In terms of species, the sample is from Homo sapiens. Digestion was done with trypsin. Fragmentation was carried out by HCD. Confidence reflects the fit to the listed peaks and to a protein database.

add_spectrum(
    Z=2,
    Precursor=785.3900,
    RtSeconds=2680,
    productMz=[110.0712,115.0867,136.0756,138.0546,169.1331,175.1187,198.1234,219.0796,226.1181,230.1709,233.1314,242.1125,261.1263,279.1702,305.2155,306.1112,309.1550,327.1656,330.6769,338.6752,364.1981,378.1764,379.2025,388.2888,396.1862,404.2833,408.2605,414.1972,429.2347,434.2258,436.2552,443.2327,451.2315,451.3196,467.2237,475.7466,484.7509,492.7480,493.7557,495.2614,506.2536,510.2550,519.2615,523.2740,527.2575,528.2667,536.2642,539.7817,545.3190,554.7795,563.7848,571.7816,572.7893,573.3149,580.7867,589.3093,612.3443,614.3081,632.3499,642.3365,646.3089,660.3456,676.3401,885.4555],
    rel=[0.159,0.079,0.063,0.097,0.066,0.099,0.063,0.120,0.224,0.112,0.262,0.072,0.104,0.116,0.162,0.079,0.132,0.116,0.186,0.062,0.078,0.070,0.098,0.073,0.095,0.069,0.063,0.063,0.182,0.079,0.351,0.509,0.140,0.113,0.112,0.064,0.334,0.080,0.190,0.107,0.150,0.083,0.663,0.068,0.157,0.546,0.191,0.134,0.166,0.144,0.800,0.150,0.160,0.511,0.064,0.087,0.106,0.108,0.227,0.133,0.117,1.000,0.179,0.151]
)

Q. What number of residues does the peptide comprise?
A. Number of residues: 11.

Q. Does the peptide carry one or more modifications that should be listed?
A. Yes, the peptide carries a TMTpro tag on the N-terminus and oxidation on M9.

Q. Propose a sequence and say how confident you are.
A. [TMTpro]-MHSPQTSAM[Oxidation]LF
Assignment confidence: confident, 99%

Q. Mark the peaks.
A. H immonium = 110.0712; internal-PQ-CO = 198.1234; internal-AM[Oxidation] = 219.0796; internal-PQ = 226.1181; internal-M[Oxidation]L-CO = 233.1314; internal-M[Oxidation]L = 261.1263; y2 = 279.1702; intact tag = 305.2155; internal-SAM[Oxidation] = 306.1112; internal-PQT-H2O = 309.1550; internal-PQT = 327.1656; a1 = 408.2605; internal-SPQT = 414.1972; b5-H2O++ = 434.2258; b1 = 436.2552; b5++ = 443.2327; b6-H2O++ = 484.7509; b6++ = 493.7557; b7-H2O++ = 528.2667; a2 = 545.3190; b8-H2O++ = 563.7848; b8++ = 572.7893; b2 = 573.3149; a3 = 632.3499; b3-H2O = 642.3365; b9++ = 646.3089; b3 = 660.3456; b5 = 885.4555

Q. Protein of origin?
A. Alanine--tRNA ligase, cytoplasmic (AARS1, P49588), residues 880 to 890.